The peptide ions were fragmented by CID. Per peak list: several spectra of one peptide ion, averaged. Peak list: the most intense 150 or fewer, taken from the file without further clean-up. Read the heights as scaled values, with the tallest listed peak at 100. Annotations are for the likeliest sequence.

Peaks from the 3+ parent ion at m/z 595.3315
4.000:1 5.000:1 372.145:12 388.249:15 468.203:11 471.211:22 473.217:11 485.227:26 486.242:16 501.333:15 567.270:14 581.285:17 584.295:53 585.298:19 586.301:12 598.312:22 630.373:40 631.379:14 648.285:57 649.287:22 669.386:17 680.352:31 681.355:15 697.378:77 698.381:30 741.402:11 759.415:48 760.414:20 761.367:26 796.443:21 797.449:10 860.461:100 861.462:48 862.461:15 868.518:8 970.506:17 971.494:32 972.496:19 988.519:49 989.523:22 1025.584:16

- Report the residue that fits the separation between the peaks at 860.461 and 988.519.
  Spacing 128.058 -> glutamine (Q), residue mass 128.059.

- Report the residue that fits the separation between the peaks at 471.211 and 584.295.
  Between the peaks lies a gap of 113.084, matching leucine or isoleucine (L/I), for which the residue mass is 113.084.

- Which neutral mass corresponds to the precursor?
  1782.973 Da. Working: subtract the proton mass 1.00728 from the m/z, then multiply by 3.

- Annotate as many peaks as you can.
  388.249	y3
501.333	y4
630.373	y5
759.415	y6
860.461	y7
988.519	y8
471.211	b4
584.295	b5
697.378	b6
796.443	b7
741.402	y6-H2O
970.506	y8-H2O
971.494	y8-NH3
486.242	y8-NH3 2+
567.270	b5-NH3
680.352	b6-NH3
669.386	a6
372.145	NQE internal
473.217	TEEL internal
485.227	NQEL internal
585.298	b5 isotope
586.301	b5 2nd isotope
631.379	y5 isotope
681.355	b6-NH3 isotope
698.381	b6 isotope
760.414	y6 isotope
797.449	b7 isotope
861.462	y7 isotope
862.461	y7 2nd isotope
972.496	y8-NH3 isotope
989.523	y8 isotope

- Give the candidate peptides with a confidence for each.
  VNQELLVQTEELLQK (almost certain)

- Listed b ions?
  b4, b5, b6 and b7.

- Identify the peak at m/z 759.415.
  At m/z 759.415: y6, corresponding to the last 6 residues (EELLQK), charge 1+.

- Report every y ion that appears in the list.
  y3, y4, y5, y6, y7 and y8.